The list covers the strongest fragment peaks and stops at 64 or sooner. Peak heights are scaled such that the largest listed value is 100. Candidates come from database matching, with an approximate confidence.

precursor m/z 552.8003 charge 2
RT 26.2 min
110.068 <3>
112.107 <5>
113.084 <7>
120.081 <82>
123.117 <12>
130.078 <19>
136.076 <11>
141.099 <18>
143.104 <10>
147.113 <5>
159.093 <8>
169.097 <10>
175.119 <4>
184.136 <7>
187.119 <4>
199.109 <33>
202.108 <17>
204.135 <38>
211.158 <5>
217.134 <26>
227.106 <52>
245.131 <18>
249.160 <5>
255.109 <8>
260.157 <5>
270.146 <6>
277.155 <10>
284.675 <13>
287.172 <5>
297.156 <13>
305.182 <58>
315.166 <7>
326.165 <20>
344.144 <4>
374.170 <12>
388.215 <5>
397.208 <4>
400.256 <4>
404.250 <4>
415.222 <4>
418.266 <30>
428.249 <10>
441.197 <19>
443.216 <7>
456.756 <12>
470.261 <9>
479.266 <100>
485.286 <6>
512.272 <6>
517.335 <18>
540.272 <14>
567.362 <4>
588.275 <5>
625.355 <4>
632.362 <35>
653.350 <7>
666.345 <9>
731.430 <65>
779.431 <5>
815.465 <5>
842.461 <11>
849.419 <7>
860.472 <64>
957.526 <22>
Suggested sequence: unknown

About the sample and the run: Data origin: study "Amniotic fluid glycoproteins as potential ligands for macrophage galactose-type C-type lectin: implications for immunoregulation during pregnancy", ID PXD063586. Source organism: Homo sapiens. Sample conditions: material: amniotic fluid. Enzymatic digestion was performed using trypsin. The measurements were made on Orbitrap Exploris 480.